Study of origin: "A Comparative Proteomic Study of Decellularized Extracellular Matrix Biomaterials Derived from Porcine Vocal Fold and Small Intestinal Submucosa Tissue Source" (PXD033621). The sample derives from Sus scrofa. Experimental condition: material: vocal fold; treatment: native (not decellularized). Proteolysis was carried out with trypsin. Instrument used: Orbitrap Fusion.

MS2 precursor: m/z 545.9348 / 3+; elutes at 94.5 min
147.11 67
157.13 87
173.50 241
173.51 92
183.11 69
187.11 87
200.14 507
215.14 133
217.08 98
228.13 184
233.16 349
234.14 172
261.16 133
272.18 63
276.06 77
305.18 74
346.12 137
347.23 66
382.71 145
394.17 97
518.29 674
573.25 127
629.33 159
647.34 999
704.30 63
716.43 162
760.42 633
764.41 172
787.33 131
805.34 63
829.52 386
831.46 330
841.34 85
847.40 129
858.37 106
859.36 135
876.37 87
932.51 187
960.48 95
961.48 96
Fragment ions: 147.11 [y1] | 200.14 [a2] | 217.08 [internal SE] | 228.13 [b2] | 234.14 [y2] | 346.12 [internal SEE] | 347.23 [y3] | 518.29 [y5] | 573.25 [b5] | 629.33 [y6-H2O] | 647.34 [y6] | 704.30 [b6] | 760.42 [y7] | 787.33 [b7-H2O] | 805.34 [b7] | 831.46 [y8] | 858.37 [b8-H2O] | 859.36 [b8-NH3] | 876.37 [b8] | 932.51 [y9]
Matches:
* NLSEEMTALEGNLSK [secure]
Elemental formula: C67H114N18O27S; Error: +0.3 ppm; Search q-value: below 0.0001